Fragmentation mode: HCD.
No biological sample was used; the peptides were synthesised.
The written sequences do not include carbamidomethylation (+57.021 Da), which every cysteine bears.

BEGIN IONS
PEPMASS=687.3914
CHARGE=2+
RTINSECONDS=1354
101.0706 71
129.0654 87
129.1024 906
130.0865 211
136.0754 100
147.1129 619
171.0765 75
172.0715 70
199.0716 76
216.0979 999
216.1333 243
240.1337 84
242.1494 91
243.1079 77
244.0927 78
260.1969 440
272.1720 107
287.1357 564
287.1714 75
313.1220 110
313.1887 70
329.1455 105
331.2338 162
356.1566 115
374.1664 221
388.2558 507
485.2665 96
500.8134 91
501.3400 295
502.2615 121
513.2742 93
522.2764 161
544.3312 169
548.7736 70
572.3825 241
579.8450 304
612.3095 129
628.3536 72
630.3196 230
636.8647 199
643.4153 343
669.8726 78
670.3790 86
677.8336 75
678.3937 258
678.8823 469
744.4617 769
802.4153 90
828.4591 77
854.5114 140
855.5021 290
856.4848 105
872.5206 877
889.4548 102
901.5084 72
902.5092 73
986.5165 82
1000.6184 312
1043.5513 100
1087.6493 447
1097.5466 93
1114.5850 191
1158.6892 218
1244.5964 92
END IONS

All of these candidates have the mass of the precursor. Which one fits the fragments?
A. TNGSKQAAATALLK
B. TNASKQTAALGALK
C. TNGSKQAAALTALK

Candidate B. Matched fragment ions of the b and y series: 7 for A, 26 for B and 10 for C.

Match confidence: 0.99
Annotated peaks: immonium Q 101.0706 | internal GA 129.0654 | y1-H2O 129.1024 | y1-NH3 130.0865 | y1 147.1129 | b2-NH3 199.0716 | b2 216.0979 | internal SK 216.1333 | internal ALG 242.1494 | y2 260.1969 | b3 287.1357 | internal ASK 287.1714 | internal AALG 313.1887 | y3 331.2338 | b4-H2O 356.1566 | b4 374.1664 | y4 388.2558 | y10(2+) 500.8134 | y5 501.3400 | b5 502.2615 | b11-H2O(2+) 513.2742 | b11(2+) 522.2764 | y11(2+) 544.3312 | y6 572.3825 | y12(2+) 579.8450 | b6-H2O 612.3095 | y13-NH3(2+) 628.3536 | b6 630.3196 | y13(2+) 636.8647 | y7 643.4153 | prec-H2O(2+) 678.3937 | prec-NH3(2+) 678.8823 | y8 744.4617 | b8 802.4153 | y9-H2O 854.5114 | y9-NH3 855.5021 | y9 872.5206 | b10 986.5165 | y10 1000.6184 | b11 1043.5513 | y11 1087.6493 | b12-NH3 1097.5466 | b12 1114.5850 | y12 1158.6892